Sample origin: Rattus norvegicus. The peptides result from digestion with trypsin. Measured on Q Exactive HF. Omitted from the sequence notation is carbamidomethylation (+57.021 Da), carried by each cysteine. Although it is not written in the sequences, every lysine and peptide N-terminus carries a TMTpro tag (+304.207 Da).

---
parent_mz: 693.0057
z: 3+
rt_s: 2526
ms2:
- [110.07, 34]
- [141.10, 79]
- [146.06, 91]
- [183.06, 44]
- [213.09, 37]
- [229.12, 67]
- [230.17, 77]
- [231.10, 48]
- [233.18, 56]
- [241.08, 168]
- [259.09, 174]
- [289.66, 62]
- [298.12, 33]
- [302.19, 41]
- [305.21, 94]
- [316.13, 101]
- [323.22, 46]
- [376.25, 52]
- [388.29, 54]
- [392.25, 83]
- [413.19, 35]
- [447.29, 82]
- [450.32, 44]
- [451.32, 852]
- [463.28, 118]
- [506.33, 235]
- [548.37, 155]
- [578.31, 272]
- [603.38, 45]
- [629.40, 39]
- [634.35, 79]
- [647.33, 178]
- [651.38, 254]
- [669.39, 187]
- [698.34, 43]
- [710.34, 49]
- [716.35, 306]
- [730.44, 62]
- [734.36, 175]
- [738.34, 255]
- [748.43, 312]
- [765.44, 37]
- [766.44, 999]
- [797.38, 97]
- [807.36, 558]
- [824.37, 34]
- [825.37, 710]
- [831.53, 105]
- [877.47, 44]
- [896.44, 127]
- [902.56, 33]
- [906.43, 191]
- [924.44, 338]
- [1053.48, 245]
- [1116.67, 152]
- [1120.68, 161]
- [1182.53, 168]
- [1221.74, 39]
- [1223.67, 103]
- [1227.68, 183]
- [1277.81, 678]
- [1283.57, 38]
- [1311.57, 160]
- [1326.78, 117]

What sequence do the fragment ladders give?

The neutral mass of the precursor (m/z 693.0057, 3+) is 2075.995 Da.

Start at 19.018 (water plus a proton) and follow the y series from the C-terminus:
y1 451.32: +432.30 = K(+304.21)
y? 669.39: +218.07 = a gap that fits A + M(+15.99), or M + S (order open)
y? 766.44: +97.05 = P
From the last y ion to the intact peptide (MH+): 1310.56 = a stretch of undetermined residues

The b-ion series, read from the N-terminus, with a start of 1.007 (one proton):
b1 392.25: +391.24 = S with the terminal +304.21
b2 463.28: +71.03 = A
b3 578.31: +115.03 = D
b4 738.34: +160.03 = C(+57.02)
b5 825.37: +87.03 = S
b6 924.44: +99.07 = V
b7 1053.48: +129.04 = E
b8 1182.53: +129.05 = E
b9 1311.57: +129.04 = E
Spacing between the final b ion and MH+ minus water: 747.42 = a stretch of undetermined residues

Partial sequence: SADCSVEEEP<gap 218.07>K.

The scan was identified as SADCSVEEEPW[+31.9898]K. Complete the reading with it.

Gap 218.07 -> W[+31.9898] (218.069)
Its calculated mass is 2075.997 Da, and the precursor gives 2075.995.

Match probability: 0.90
Fragment annotation: y1+ (451.32) | y2+ (669.39) | y3+ (766.44) | b1+ (392.25) | b2+ (463.28) | b3+ (578.31) | b4+ (738.34) | b5+ (825.37) | b6+ (924.44) | b7+ (1053.48) | b8+ (1182.53) | b9+ (1311.57) | y2-H2O+ (651.38) | y3-H2O+ (748.43) | y4-H2O+ (877.47) | b5-H2O+ (807.36) | b6-H2O+ (906.43) | a4+ (710.34) | a5+ (797.38) | a6+ (896.44) | a9+ (1283.57) | int VE (229.12) | int EE-CO (231.10) | int EE-H2O (241.08) | int EE (259.09) | int PW[+31.9898] (316.13) | tag ion (305.21)